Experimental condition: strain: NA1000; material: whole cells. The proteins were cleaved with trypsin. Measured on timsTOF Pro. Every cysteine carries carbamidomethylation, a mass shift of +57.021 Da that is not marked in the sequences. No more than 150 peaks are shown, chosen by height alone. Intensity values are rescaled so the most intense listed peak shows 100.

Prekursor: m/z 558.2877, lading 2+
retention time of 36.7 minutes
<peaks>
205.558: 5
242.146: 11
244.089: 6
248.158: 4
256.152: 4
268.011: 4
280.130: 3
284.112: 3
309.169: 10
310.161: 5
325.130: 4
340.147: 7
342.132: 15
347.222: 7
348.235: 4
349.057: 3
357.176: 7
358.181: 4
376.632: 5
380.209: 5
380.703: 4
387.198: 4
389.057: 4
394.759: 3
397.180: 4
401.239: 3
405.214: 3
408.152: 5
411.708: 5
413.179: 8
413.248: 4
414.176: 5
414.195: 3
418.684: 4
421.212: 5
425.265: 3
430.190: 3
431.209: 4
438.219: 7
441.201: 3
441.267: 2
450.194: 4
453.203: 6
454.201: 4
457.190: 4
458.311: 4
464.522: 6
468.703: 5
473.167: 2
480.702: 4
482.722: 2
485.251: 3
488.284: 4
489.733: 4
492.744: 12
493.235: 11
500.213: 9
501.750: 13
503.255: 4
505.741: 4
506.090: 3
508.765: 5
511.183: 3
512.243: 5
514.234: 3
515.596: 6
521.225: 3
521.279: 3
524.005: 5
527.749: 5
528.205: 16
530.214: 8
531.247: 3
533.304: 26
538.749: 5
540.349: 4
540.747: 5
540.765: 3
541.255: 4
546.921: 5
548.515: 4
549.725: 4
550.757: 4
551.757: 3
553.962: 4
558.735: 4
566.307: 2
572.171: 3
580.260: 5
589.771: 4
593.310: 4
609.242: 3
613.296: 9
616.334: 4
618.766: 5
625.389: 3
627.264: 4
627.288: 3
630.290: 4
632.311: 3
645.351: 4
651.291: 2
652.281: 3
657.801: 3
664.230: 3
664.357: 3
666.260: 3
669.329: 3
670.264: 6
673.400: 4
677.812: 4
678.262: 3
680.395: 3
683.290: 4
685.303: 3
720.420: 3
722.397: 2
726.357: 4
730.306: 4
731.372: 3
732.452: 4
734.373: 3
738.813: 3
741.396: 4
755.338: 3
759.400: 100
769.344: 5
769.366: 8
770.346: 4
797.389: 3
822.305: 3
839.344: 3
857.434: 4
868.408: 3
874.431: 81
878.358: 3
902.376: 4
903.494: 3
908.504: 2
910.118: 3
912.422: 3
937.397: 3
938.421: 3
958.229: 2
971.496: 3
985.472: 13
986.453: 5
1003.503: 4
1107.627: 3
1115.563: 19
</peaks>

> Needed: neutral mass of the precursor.
Applying (m/z − 1.00728) × 2 yields 1114.561 Da.

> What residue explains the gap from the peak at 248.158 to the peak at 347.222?
The distance between the peaks is 99.064, which fits the residue mass of valine (V), 99.068.

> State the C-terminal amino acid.
K, lysine.

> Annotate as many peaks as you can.
759.400 y6
874.431 y7
533.304 y4
1115.563 precursor
528.205 internal DPEW
501.750 y8++
985.472 y8-NH3
492.744 y8-H2O++
242.146 b2
493.235 y8-NH3++
613.296 internal PEWVT
413.179 internal PEW
347.222 y3
357.176 b3
340.147 b3-NH3
244.089 internal QD
380.209 y6++
512.243 internal PEWV
769.344 b6
770.346 b6 isotope
248.158 y2
387.198 internal WVT
741.396 y6-H2O
868.408 b7

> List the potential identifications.
1. LQDPEWVTK	confident

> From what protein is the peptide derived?
Old yellow enzyme (OYE)-family NADH:flavin oxidoreductase (CCNA_02213, A0A0H3C8H7), residues 334 to 342.

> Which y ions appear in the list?
y2, y3, y4, y6, y7 and y8.

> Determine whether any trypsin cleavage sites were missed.
Zero missed sites.